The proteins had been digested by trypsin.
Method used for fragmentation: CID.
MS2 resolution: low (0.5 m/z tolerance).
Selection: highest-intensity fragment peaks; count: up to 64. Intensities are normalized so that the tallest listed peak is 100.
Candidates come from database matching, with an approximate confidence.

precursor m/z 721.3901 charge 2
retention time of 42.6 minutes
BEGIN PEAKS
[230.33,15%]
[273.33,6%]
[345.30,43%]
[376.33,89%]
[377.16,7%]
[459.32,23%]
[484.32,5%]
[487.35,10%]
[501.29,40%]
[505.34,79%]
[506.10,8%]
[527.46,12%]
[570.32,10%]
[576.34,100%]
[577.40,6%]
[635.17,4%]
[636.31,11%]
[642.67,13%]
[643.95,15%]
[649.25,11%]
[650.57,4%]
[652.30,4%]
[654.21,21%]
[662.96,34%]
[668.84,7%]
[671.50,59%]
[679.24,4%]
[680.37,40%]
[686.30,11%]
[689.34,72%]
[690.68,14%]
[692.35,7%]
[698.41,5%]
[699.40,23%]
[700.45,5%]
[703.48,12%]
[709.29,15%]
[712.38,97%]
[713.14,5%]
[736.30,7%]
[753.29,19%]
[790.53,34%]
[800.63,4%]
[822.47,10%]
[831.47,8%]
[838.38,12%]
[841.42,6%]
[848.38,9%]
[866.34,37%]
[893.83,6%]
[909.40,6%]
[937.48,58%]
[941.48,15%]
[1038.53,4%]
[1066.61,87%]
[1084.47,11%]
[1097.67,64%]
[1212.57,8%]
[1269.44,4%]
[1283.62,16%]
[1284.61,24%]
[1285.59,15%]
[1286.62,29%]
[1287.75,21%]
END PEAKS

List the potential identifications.
(+229.16)-DRC(+47.98)TLAEK(+229.16)
Estimated confidence: fairly high

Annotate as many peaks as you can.
b1 345.30
y1 376.33
y1 isotope 377.16
b2-NH3 484.32
y2-H2O 487.35
b2 501.29
y2 505.34
y3 576.34
y3 isotope 577.40
b3-NH3 635.17
b3 652.30
y4 689.34
precursor-H2O++ 712.38
b4-NH3 736.30
b4 753.29
y5 790.53
a5 838.38
b5-H2O 848.38
b5 866.34
a6 909.40
b6 937.48
y6 941.48
a7 1038.53
b7 1066.61
y7 1097.67

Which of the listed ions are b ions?
b1, b2, b3, b4, b5, b6 and b7.

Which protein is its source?
Cofilin-1 (Cfl1, P18760), residues 145 to 152.

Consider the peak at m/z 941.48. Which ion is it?
m/z 941.48 is assigned as y6, that is, the last 6 residues (CTLAEK), charge 1+.

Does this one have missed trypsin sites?
1, C-terminal to R2.